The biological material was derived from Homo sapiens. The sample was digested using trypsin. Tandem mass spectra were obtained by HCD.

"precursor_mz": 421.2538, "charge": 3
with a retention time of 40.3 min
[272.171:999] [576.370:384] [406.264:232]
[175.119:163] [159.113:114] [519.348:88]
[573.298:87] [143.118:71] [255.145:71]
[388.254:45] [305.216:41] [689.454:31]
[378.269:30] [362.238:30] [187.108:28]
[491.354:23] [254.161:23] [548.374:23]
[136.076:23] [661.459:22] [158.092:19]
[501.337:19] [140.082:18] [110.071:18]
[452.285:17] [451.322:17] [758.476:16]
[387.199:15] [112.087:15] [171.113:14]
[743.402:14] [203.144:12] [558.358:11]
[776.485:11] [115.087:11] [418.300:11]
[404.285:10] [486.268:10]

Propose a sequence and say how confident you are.
[TMTpro]-TIGISVDPR
Posterior probability: 0.99
Alternatives: -

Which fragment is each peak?
immonium R-17 = 112.09 | IG-28 internal = 143.12 | y1-17 = 158.09 | SV-28 internal = 159.11 | IG internal = 171.11 | y1 = 175.12 | SV internal = 187.11 | y2-18 = 254.16 | y2-17 = 255.15 | y2 = 272.17 | tag ion = 305.22 | a1 = 378.27 | y3 = 387.20 | b1 = 406.26 | y4 = 486.27 | a2 = 491.35 | b2-18 = 501.34 | b2 = 519.35 | a3 = 548.37 | b3-18 = 558.36 | y5 = 573.30 | b3 = 576.37 | a4 = 661.46 | b4 = 689.45 | y7 = 743.40 | b5-18 = 758.48 | b5 = 776.49

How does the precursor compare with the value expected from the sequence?
The error is +2.6 ppm, given a calculated m/z of 421.2527.